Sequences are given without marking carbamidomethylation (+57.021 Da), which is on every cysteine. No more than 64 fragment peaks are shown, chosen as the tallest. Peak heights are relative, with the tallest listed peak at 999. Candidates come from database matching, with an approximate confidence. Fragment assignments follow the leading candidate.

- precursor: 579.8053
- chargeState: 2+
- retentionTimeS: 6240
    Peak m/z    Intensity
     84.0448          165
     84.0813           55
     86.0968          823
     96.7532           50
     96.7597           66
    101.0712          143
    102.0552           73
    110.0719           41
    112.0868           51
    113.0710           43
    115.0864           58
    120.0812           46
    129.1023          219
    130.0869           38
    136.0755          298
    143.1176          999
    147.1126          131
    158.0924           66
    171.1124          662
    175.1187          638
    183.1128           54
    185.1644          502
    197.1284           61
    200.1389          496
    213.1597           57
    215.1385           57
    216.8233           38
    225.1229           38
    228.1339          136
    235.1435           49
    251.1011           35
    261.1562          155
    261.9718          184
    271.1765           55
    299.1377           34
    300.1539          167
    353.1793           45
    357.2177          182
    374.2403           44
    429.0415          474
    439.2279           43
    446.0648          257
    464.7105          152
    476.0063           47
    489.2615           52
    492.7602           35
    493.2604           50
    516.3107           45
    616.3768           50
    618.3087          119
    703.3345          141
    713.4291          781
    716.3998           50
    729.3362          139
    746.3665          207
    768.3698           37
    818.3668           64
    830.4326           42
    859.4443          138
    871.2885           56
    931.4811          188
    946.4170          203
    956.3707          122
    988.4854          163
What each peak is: y1 +K (147.1126), y2 +N (261.1562), y3 +L (374.2403), y4 +D (489.2615), y5 +E (618.3087), y6 +Q (746.3665), y7 +I (859.4443), y8 +E (988.4854), b2 +AV (171.1124), b3 +E (300.1539), y1-H2O (129.1023), y1-NH3 (130.0869), y3-NH3 (357.2177), y6-NH3 (729.3362), a2 (143.1176), immonium E-H2O (84.0448), immonium K-NH3 (84.0813), immonium L/I (86.0968), immonium Q (101.0712), immonium E (102.0552)
Peptide: AVEIQEDLNK
Posterior probability: 99%
Modifications: none
Molecular formula: C49H83N13O19
Calculated mass: 1157.5928 Da
Precursor error: +2.8 ppm
Bond coverage: 8 of 9
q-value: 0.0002
Protein: Methyltransferase type 11 domain-containing protein (TRIADDRAFT_61143, B3SA59)
Location: 97-106

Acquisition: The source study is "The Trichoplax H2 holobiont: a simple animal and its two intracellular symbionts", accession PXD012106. The sample derives from Trichoplax sp. H2. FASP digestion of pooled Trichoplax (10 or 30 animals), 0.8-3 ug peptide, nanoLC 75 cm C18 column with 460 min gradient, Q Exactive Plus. Recorded for this sample: material: whole animals. The enzyme used for digestion was trypsin. Fragmentation type: HCD.